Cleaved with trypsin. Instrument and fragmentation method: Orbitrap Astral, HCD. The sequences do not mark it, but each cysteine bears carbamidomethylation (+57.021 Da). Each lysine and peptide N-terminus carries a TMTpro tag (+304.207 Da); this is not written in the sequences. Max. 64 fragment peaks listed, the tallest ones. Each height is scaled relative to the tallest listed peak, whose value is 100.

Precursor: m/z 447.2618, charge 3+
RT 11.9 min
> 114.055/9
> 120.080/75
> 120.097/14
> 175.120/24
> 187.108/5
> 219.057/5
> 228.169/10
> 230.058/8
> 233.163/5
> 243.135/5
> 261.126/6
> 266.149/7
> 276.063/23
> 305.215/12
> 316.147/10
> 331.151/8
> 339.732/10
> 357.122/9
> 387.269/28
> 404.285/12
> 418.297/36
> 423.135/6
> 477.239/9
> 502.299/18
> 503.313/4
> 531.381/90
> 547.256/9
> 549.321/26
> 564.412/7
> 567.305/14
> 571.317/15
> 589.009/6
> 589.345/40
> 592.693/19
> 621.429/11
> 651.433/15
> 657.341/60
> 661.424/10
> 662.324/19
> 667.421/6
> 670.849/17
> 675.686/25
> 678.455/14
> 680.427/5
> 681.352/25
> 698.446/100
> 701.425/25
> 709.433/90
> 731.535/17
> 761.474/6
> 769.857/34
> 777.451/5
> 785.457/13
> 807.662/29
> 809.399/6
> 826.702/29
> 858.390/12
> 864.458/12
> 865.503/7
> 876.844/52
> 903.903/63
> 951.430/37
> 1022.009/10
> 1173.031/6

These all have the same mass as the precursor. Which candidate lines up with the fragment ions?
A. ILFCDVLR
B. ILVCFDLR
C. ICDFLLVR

A = ILFCDVLR. Matched fragment ions of the b and y series: 8 for A, 4 for B and 3 for C.

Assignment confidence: 99%
Fragment assignments: 531.381 [b2], 120.080 [immonium F], 418.297 [b1], 387.269 [y3], 175.120 [y1], 662.324 [y5], 502.299 [y4], 678.455 [b3], 305.215 [whole tag], 423.135 [FCD internal], 809.399 [y6], 243.135 [y4-NH3++]